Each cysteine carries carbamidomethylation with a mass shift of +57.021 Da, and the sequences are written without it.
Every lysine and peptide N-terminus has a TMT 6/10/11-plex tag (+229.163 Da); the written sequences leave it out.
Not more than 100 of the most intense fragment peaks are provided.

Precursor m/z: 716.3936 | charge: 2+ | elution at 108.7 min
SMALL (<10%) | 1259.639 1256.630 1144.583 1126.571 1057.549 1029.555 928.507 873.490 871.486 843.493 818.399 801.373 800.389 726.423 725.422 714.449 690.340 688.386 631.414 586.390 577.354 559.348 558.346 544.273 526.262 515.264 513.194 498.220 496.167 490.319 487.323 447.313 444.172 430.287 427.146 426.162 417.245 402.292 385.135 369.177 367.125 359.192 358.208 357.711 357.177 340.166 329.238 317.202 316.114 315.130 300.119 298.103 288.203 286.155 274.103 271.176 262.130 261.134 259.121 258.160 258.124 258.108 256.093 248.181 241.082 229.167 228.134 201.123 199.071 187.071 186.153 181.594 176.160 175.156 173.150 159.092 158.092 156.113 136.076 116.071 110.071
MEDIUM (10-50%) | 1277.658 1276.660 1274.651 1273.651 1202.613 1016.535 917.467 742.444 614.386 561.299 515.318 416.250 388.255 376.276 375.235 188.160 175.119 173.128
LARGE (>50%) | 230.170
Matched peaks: y1-NH3 (158.092); imm. W (159.092); SI-CO internal (173.128); y1 (175.119); EG internal (187.071); SI internal (201.123); VQ internal (228.134); intact tag (230.170); GES-H2O internal (256.093); QE internal (258.108); y2-NH3 (271.176); GES internal (274.103); y2 (288.203); EGE-H2O internal (298.103); QEG internal (315.130); EGE internal (316.114); VQE internal (357.177); y3-NH3 (358.208); y3 (375.235); a1 (388.255); b1 (416.250); QEGE internal (444.172); a2 (487.323); b2 (515.318); y5-NH3 (544.273); y5 (561.299); a3 (586.390); b3 (614.386); y6 (690.340); a4 (714.449); b4-NH3 (725.422); b4 (742.444); y7-H2O (800.389); y7-NH3 (801.373); y7 (818.399); a5 (843.493); b5 (871.486); y8 (917.467); b6 (928.507); y9 (1016.535); a7 (1029.555); b7 (1057.549); b8-H2O (1126.571); b8 (1144.583)
Peptide call: WVVQEGESIR (prob. 0.99)
Formula: C61[13C]4H103N16[15N]O19
Calculated mass: 1430.7721 Da
Precursor error: +0.4 ppm
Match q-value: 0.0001
Measured neutral mass: 1430.773 Da
Order not shown by the fragments: none

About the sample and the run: The sample analysed here came from Sus scrofa domesticus. Sample details: material: lung tissue; tmt mix: control and hydrogen sulfide inhalation lung samples; fraction: fraction 4. Protease used: trypsin. The instrument in this experiment was Orbitrap Fusion Lumos; ions were fragmented by HCD.